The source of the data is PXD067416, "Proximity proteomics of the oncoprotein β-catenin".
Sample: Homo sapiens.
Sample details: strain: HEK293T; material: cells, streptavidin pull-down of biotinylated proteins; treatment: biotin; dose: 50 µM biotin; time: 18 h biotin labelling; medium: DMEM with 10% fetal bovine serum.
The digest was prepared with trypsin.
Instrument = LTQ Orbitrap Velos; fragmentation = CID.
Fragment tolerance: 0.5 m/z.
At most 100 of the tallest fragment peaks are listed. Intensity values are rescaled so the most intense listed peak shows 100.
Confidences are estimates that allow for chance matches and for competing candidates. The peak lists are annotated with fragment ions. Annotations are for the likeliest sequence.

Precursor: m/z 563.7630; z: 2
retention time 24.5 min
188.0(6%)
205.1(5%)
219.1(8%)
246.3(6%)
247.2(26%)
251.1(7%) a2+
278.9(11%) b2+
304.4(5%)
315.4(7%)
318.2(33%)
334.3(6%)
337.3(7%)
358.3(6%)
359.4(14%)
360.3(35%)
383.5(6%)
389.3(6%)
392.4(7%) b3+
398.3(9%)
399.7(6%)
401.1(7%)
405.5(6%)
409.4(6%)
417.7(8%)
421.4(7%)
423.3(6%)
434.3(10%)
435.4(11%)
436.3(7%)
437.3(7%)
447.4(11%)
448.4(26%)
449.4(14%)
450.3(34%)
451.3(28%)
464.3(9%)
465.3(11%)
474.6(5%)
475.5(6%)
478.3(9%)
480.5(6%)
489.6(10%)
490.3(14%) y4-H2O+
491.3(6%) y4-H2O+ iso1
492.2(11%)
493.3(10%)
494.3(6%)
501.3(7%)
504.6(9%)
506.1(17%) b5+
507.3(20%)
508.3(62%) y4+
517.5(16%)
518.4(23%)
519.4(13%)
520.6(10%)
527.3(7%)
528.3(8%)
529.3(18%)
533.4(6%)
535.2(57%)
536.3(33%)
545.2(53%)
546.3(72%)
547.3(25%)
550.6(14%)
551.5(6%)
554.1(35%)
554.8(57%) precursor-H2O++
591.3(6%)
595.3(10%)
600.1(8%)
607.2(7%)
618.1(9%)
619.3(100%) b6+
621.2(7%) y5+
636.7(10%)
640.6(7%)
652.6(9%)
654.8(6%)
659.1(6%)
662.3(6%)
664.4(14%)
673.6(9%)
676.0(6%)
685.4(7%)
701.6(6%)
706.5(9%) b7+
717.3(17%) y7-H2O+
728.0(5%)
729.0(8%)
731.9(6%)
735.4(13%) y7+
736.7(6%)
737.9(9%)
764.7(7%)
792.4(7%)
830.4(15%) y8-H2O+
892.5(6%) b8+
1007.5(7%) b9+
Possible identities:
- MFIGGLSWDT (confidence 99%)
Modified residues: none
Formula: C52H75N11O15S
Theoretical neutral mass: 1125.5165 Da
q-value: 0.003
Observed mass: 1125.511 Da
Specificity: one end was not made by the enzyme
Stretches of unproven order: M1-F2